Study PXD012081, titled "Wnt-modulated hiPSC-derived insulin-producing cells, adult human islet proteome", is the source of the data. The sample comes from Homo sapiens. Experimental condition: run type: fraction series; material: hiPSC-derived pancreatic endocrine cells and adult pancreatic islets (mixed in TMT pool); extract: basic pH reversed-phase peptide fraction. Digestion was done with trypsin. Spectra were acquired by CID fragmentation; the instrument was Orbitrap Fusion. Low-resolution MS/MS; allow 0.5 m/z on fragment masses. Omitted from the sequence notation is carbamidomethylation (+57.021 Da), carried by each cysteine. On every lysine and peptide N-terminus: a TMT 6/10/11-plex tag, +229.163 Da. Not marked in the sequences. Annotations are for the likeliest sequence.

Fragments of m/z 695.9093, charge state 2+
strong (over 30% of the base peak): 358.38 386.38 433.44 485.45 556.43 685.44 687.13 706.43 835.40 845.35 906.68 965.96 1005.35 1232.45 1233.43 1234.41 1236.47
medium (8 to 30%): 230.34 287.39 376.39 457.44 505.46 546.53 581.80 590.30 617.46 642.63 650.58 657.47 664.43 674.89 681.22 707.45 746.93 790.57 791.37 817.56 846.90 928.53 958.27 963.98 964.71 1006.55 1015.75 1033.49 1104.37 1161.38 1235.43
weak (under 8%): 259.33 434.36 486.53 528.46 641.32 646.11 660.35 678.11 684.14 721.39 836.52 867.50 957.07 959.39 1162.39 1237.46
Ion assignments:
376.39: y1
433.44: y2
546.53: y3
706.43: y4
835.40: y5
906.68: y6
1005.35: y7
287.39: b1
386.38: b2
485.45: b3
556.43: b4
685.44: b5
845.35: b6
1015.75: b8
259.33: a1
358.38: a2
457.44: a3
657.47: a5
817.56: y5-H2O or a6
687.13: prec-H2O++
434.36: y2 isotope
486.53: b3 isotope
707.45: y4 isotope
836.52: y5 isotope
1006.55: y7 isotope
Peptide: GVVAECIGK (very strong, 99%)
Modified residues: only the fixed ones; Bond coverage: 8 of 8; Protein match: Cullin-associated NEDD8-dissociated protein 2 (CAND2, O75155); Organism: Homo sapiens; Neutral mass: 1389.804 Da